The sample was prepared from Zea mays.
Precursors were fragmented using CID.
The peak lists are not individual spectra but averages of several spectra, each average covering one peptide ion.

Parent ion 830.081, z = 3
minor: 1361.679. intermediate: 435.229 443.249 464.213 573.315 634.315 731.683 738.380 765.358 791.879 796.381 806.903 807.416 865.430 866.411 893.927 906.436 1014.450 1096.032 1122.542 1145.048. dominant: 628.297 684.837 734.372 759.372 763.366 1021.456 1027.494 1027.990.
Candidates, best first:
* SLPHPSEEHIQLVDFGEMGPIR, probability 99%
Mods: none
Calculated mass: 2487.2216 Da
Bonds covered: 12 of 21
Order not fixed by the main ion series: S1-L2, P5-H9, M18-R22
Annotation: 435.229 is b4, 573.315 is y5, 628.297 is b11++, 684.837 is b12++, 734.372 is b13++, 759.372 is y7, 763.366 is y20+++, 791.879 is b14++, 865.430 is b15++, 893.927 is b16++, 906.436 is y8, 1014.450 is b9, 1021.456 is y9, 1027.494 is y18++, 1027.990 is y18++ isotope, 1096.032 is y19++, 1361.679 is y12